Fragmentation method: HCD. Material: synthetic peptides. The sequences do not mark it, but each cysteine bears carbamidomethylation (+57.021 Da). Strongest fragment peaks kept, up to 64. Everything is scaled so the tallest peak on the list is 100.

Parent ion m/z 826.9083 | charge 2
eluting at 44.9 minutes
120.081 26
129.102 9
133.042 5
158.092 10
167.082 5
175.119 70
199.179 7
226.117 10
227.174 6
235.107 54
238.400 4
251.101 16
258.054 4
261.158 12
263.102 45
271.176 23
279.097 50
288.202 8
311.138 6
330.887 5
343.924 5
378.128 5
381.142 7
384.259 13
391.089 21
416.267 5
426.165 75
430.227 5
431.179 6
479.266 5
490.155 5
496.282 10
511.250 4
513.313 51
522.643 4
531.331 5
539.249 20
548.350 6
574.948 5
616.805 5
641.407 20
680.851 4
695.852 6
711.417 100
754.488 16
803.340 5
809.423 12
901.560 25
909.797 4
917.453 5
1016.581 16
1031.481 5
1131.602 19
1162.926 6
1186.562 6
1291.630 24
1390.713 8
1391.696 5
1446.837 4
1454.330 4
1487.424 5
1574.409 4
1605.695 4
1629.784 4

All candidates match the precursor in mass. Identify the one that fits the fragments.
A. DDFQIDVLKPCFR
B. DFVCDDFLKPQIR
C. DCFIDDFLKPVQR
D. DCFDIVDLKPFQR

Answer: B
The b and y ions that match come to 2 for A, 13 for B, 1 for C and 1 for D.

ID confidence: 99%
What each peak is: 175.119: y1 | 235.107: a2 | 513.313: y4 | 263.102: b2 | 120.081: imm F | 901.560: y7 | 1291.630: y10 | 271.176: y2-NH3 | 391.089: internal CDD | 641.407: y5 | 1131.602: y9 | 754.488: y6 | 1016.581: y8 | 261.158: internal FL | 158.092: y1-NH3 | 496.282: y4-NH3 | 226.117: internal PQ | 288.202: y2 | 1390.713: y11 | 695.852: y11++ | 378.128: internal DDF | 133.042: imm C(cam) | 416.267: y3 | 490.155: internal VCDD